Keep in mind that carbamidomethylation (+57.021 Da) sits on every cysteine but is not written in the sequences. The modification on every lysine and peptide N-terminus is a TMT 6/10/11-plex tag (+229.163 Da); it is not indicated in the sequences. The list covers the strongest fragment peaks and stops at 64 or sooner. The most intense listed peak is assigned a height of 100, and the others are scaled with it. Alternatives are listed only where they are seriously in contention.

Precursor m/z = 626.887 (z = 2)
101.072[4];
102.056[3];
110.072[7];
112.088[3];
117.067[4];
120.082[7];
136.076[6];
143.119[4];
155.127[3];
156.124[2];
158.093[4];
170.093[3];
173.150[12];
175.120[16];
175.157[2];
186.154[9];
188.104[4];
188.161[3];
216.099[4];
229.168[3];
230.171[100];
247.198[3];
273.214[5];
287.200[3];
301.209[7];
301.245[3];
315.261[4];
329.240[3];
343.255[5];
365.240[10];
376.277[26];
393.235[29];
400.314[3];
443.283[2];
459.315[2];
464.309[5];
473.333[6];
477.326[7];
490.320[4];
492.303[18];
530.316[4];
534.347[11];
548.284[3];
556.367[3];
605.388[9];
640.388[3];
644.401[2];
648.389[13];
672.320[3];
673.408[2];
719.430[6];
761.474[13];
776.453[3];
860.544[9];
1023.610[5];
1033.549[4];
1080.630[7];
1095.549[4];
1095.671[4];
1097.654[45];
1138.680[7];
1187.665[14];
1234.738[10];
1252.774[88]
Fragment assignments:
| m/z | ion |
|---|---|
| 376.277 | y1 |
| 477.326 | y2 |
| 534.347 | y3 |
| 648.389 | y4 |
| 761.474 | y5 |
| 860.544 | y6 |
| 393.235 | b1 |
| 492.303 | b2 |
| 605.388 | b3 |
| 719.430 | b4 |
| 776.453 | b5 |
| 459.315 | y2-H2O |
| 365.240 | a1 |
| 464.309 | a2 |
| 1252.774 | p |
| 136.076 | Imm-Y |
| 230.171 | whole tag |
Best match: YVINGTK (confidence 0.60); alternatively YVLNGTK (confidence 0.40)
The sequence fits with Ile and with Leu.
Neutral mass: 1251.759 Da

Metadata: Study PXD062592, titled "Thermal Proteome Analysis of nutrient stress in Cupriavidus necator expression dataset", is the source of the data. Sample source (organism): Cupriavidus necator H16. Experimental condition: strain: H16; material: cells. The proteins had been digested by trypsin. The instrument used was Q Exactive. Fragments with a clear isotope pattern were recalculated as singly charged ions.